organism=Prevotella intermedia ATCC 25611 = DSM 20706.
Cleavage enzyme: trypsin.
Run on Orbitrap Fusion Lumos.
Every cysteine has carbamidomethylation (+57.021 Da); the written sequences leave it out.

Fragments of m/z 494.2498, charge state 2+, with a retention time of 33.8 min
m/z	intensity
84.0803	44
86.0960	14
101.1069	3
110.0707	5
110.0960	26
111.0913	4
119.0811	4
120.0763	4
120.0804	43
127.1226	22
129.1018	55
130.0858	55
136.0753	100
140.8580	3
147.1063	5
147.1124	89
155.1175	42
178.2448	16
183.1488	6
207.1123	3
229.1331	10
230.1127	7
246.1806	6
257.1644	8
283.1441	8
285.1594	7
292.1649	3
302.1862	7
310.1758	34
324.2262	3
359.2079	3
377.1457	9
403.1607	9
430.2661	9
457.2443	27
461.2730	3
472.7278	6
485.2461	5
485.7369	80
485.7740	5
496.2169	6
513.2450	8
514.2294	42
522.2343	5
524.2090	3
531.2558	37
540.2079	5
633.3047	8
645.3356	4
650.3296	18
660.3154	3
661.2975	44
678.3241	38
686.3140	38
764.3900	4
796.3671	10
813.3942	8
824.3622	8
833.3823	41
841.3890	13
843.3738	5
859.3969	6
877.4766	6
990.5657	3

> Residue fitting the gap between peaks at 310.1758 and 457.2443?
The gap comes to 147.0685. The residue that fits is phenylalanine (F), residue mass 147.0684.

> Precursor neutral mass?
986.485 Da [(m/z − 1.00728) × 2].

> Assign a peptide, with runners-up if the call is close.
(+26.02)-KFGGDFYK - 90%

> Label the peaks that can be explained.
84.0803  imm. K-17
101.1069  imm. K
120.0804  imm. F
127.1226  a1
129.1018  y1-18
130.0858  y1-17
136.0753  imm. Y
147.1124  y1
155.1175  b1
285.1594  b2-17
292.1649  y2-18
302.1862  b2
310.1758  y2
359.2079  b3
377.1457  int FGGD
457.2443  y3
485.2461  prec-18^2
485.7369  prec-17^2
513.2450  b5-18
514.2294  b5-17
531.2558  b5
650.3296  a6
660.3154  b6-18
661.2975  b6-17
678.3241  b6
686.3140  y6
813.3942  a7
824.3622  b7-17
833.3823  y7
841.3890  b7